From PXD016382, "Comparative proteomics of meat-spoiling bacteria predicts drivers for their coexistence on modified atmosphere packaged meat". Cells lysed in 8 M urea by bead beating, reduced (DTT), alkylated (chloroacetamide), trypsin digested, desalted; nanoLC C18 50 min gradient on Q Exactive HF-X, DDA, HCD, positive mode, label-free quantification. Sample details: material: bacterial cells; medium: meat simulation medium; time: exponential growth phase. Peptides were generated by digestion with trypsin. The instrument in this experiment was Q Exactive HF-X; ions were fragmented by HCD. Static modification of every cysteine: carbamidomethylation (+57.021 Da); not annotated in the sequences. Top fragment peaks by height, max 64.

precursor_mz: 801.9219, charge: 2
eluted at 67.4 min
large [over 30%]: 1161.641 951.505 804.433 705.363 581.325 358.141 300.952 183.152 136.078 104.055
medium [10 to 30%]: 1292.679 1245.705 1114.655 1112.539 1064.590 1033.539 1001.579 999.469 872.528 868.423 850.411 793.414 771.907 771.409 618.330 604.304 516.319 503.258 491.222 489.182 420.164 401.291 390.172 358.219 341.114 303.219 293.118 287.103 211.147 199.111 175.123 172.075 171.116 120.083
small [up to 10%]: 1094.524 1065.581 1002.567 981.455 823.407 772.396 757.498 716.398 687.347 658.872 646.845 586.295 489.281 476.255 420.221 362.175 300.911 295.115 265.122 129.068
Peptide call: (carb)-QDAMLEDLKDLLR
How sure: very likely
Elemental formula: C67H115N19O24S | Theoretical neutral mass: 1601.8083 Da | Precursor error: +13.1 ppm | Explained intensity: 26% | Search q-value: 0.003 | Measured neutral mass: 1601.829 Da | Stretches of unproven order: L8-K9
Assignments:
y1 175.123
y3 401.291
y4 516.319
y6 757.498
y7 872.528
y8 1001.579
y9 1114.655
y10 1245.705
y11++ 658.872
y12++ 716.398
b1 172.075
b2 287.103
b3 358.141
b4 489.182
b3-NH3 341.114
precursor-NH3++ 793.414
immonium M 104.055